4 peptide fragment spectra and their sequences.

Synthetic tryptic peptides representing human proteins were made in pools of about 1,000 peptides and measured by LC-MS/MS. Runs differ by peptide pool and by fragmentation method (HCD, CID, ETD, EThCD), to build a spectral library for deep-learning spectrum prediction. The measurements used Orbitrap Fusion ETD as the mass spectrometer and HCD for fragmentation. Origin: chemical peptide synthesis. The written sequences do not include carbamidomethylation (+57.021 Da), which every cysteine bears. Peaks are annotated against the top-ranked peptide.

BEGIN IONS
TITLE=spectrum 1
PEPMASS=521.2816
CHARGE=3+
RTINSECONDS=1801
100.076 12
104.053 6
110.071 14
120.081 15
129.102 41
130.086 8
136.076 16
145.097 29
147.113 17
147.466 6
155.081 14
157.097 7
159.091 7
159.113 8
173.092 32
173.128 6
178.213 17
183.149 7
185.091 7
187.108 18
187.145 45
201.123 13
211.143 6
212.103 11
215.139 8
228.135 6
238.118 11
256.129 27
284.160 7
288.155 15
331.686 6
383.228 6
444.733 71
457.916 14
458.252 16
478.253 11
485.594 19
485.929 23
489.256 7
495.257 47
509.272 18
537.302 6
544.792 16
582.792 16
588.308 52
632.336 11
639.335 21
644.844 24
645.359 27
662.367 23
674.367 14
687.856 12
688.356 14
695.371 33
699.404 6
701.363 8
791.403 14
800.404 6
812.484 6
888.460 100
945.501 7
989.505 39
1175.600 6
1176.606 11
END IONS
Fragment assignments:
y1: 147.113
y5: 662.367
y5++: 331.686
y6: 791.403
y7: 888.460
y7++: 444.733
y8: 989.505
y8++: 495.257
y9++: 544.792
y10: 1175.600
y10++: 588.308
y11++: 644.844
y12++: 695.371
b2: 173.092
b7: 674.367
y1-H2O: 129.102
y1-NH3: 130.086
b2-H2O: 155.081
b3-H2O: 256.129
a2: 145.097
SV-CO internal: 159.113
LS-CO internal: 173.128
SV internal: 187.108
TL-CO internal: 187.145
LS internal: 201.123
TL internal: 215.139
SVT internal: 288.155
Imm-M: 104.053
Best match: ATTLSVTPEMERVK - high
Modifications: none | Molecular formula: C66H116N18O23S | Calculated monoisotopic mass: 1560.8181 Da | Precursor error: +3.1 ppm | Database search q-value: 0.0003

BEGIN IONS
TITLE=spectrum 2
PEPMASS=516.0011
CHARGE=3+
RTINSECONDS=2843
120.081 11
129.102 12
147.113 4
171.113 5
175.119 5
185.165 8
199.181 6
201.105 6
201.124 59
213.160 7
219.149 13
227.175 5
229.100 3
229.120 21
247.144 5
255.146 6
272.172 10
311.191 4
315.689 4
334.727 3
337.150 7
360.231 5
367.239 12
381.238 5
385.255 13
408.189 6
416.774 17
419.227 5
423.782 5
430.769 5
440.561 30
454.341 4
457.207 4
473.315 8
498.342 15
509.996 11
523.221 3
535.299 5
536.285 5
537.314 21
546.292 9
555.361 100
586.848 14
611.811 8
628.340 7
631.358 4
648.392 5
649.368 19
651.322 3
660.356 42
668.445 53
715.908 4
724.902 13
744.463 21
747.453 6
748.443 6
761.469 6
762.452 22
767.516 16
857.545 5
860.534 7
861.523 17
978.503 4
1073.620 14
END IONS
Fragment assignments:
y1: 175.119
y2: 272.172
y3: 385.255
y4: 498.342
y5: 555.361
y6: 668.445
y6++: 334.727
y7: 767.516
y13+++: 473.315
y2-NH3: 255.146
y3-H2O: 367.239
b3-NH3: 337.150
b4-NH3: 408.189
b5-H2O: 535.299
b5-NH3: 536.285
b6-NH3: 649.368
b7-H2O: 761.469
b7-NH3: 762.452
b7-H2O++: 381.238
b8-H2O: 860.534
b8-NH3: 861.523
b8-H2O++: 430.769
precursor-H2O+++: 509.996
LG internal: 171.113
IV-CO internal: 185.165
II-CO internal: 199.181
IV internal: 213.160
II internal: 227.175
KIIV internal: 454.341
Best match: QPQAKIIVLGLLPR - high
Modifications: none | Molecular formula: C72H128N20O17 | Calculated monoisotopic mass: 1544.9766 Da | Precursor error: +3.1 ppm | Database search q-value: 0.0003

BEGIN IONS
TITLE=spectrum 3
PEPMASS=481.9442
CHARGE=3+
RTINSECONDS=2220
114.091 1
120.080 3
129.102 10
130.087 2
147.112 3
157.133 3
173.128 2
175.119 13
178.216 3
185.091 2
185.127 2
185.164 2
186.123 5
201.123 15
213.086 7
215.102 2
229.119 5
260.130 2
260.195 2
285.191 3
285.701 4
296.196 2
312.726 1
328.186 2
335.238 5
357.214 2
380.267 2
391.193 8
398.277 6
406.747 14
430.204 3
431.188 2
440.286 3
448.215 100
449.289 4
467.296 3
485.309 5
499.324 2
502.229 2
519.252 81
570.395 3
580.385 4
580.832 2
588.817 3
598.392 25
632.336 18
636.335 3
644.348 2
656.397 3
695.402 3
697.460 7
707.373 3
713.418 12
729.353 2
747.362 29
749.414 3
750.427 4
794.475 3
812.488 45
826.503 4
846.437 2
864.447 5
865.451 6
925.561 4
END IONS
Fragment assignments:
y1: 175.119
y3: 391.193
y4: 448.215
y5: 519.252
y5++: 260.130
y6: 632.336
y7: 747.362
y8: 846.437
b3: 285.191
b4: 398.277
b5: 485.309
b6: 598.392
b7: 697.460
b8: 812.488
b8++: 406.747
y4-H2O: 430.204
y4-NH3: 431.188
y5-NH3: 502.229
y7-H2O: 729.353
b4-H2O: 380.267
b5-H2O: 467.296
b6-H2O: 580.385
b8-H2O: 794.475
a2: 129.102
a6: 570.395
LA-CO internal: 157.133
LS-CO internal: 173.128
LA internal: 185.127
GK internal: 186.123
LS internal: 201.123
VD internal: 215.102
DL internal: 229.119
LVD internal: 328.186
Best match: VGKLSLVDLAGSER - high
Modifications: none | Molecular formula: C62H110N18O21 | Calculated monoisotopic mass: 1442.8093 Da | Precursor error: +1.0 ppm | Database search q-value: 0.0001

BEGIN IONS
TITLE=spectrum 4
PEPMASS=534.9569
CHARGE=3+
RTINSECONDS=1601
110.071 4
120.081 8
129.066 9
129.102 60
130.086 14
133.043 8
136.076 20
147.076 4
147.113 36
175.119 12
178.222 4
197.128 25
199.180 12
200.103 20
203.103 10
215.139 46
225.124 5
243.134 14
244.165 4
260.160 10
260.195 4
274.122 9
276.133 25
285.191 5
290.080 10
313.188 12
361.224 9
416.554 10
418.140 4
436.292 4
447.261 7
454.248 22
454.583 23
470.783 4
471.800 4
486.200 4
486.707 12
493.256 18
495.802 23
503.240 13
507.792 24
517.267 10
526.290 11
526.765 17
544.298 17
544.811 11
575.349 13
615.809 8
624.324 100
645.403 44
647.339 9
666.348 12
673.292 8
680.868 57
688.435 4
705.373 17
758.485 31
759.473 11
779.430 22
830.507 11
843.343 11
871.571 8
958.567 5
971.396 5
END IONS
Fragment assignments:
y1: 147.113
y4: 447.261
y5: 575.349
y6: 688.435
y7: 759.473
y8: 830.507
y9: 958.567
y11++: 624.324
y11+++: 416.554
y12++: 680.868
y12+++: 454.248
b2: 243.134
y1-H2O: 129.102
y1-NH3: 130.086
y9-H2O++: 470.783
y11-NH3++: 615.809
b2-H2O: 225.124
a2: 215.139
CEQ internal: 418.140
Imm-C(cam): 133.043
y12+++ iso1: 454.583
Best match: EIICEQAAIKQATK - high
Modifications: only the fixed ones | Molecular formula: C68H119N19O23S | Calculated monoisotopic mass: 1601.8447 Da | Precursor error: +2.6 ppm | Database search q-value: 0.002